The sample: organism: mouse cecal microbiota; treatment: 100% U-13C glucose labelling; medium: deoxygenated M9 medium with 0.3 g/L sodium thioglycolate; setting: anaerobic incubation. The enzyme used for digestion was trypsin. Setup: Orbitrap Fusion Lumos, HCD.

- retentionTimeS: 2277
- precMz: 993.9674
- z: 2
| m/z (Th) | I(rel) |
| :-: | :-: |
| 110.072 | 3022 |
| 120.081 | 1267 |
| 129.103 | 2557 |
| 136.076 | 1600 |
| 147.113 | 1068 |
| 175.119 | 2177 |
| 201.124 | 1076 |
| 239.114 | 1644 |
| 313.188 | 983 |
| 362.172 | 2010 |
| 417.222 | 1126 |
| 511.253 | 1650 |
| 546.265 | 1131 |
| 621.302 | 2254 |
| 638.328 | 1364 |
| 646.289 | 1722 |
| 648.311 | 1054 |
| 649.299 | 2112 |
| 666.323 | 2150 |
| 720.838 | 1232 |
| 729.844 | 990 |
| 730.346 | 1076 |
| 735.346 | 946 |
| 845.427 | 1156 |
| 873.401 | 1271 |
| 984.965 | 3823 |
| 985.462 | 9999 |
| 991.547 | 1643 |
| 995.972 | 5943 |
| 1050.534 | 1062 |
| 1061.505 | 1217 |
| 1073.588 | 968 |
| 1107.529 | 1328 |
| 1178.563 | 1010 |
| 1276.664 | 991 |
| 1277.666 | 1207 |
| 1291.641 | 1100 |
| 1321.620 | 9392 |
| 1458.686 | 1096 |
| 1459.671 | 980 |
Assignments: 175.119 y1+ +R, 417.222 y3+ +QN, 546.265 y4+ +E, 845.427 y6+ +WI, 1061.505 y8+ +SE, 1321.620 y10+ +PY, 1458.686 y11+ +H, 729.844 y11++, 873.401 y14++ +ASE, 313.188 b3+ +QLA, 666.323 b6+ +SEH, 720.838 y11-H2O++, 511.253 b5-H2O+, 648.311 b6-H2O+, 649.299 b6-NH3+, 638.328 a6+, 984.965 prec-H2O++, 985.462 prec-NH3++, 110.072 immonium H, 136.076 immonium Y, 730.346 y11++ 13C
Best candidate: QLASEHPYSEWIEQNR
Reliability: 99%
Elemental formula: C87H127N25O29; Error: -1.5 ppm; Matched intensity: 62%